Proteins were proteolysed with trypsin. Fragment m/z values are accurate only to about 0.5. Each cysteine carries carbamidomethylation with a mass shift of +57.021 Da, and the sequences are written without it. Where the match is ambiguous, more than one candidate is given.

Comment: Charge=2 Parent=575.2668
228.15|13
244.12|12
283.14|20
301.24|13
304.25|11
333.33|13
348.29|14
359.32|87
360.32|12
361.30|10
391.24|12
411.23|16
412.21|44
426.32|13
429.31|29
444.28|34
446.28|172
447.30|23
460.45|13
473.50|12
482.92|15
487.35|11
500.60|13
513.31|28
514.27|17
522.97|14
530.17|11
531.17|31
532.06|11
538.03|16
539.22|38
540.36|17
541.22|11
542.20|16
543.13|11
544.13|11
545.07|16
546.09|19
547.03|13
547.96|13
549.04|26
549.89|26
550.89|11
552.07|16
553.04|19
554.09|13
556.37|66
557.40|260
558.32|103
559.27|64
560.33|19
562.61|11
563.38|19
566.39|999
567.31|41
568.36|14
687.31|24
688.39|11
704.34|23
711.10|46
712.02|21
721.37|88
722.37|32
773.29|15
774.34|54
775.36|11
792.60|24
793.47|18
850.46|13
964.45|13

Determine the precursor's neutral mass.
Evaluating 2 × (m/z − 1.00728) gives 1148.519 Da.

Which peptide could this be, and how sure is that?
QGNEFQSPSR
Confidence in the match: 99%
Other contenders: none

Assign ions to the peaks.
y3+ = 359.32; y4+ = 446.28; y6+ = 721.37; y5-H2O+ = 556.37; y5-NH3+ = 557.40; b4-NH3+ = 412.21; b6-NH3+ = 687.31; b7-NH3+ = 774.34; p-H2O++ = 566.39; y3+ iso1 = 360.32; y4+ iso1 = 447.30; y5-NH3+ iso1 = 558.32; b6-NH3+ iso1 = 688.39; y6+ iso1 = 722.37; b7-NH3+ iso1 = 775.36

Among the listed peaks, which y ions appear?
y3, y4 and y6.

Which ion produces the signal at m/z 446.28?
Peak m/z 446.28 -> y4+: the last 4 residues (SPSR), charge 1+.

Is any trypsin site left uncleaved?
Missed sites: 0.

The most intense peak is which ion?
Ion p-H2O++ is the peak at m/z 566.39: the whole peptide after loss of water.